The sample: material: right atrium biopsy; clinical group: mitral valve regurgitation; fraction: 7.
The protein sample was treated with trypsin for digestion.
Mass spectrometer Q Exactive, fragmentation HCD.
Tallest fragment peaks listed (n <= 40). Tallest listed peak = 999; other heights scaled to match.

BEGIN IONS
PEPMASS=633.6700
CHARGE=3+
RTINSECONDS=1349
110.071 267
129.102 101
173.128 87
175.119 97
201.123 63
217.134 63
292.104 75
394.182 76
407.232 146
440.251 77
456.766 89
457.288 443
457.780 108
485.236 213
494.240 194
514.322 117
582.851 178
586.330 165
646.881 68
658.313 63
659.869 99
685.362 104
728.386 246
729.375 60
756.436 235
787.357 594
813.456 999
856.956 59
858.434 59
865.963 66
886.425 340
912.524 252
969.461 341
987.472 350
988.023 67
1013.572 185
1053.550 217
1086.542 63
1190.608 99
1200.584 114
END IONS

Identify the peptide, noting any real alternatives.
  VRGEESEVTVGGLEPGRK (confidence 99%)

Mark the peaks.
457.288	y4
586.330	y5
756.436	y7
813.456	y8
407.232	y8++
912.524	y9
456.766	y9++
1013.572	y10
658.313	b6
787.357	b7
394.182	b7++
886.425	b8
987.472	b9
494.240	b9++
1086.542	b10
1200.584	b12
129.102	y1-H2O
969.461	b9-H2O
485.236	b9-H2O++
858.434	a8
173.128	int(VT-CO)
201.123	int(VT)

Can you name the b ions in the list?
b6, b7, b8, b9, b10 and b12.

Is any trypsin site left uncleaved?
2, on the C-terminal side of R2 and R17.

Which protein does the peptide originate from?
Tenascin-X (TNXB, P22105), residues 2782 to 2799.